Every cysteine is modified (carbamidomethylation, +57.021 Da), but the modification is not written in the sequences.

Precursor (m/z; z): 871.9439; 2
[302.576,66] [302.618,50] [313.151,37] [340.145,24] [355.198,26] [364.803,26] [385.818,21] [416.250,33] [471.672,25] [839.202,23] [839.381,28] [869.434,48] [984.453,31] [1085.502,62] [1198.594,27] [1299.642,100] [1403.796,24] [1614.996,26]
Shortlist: {"TATGITLTDGTQYTATK": 0.90}
Modified residues: none
Elemental formula: C74H123N19O29
Calculated monoisotopic mass: 1741.8734 Da
Intensity explained: 45%
Protein: Glucose-methanol-choline oxidoreductase N-terminal domain-containing protein (ASPBRDRAFT_37016, A0A1L9V1G5)
Order not shown by the fragments: T1-I5, G10-K17
Assignments:
869.434	y8
984.453	y9
1085.502	y10
1198.594	y11
1299.642	y12
313.151	b4-H2O

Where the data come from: This one is from Aspergillus brasiliensis CBS 101740. Conditions of this sample: strain: CBS 101740; material: conidia; treatment: untreated control; dose: 0 J/cm2. The digesting enzyme was trypsin. The instrument in this experiment was Q Exactive HF.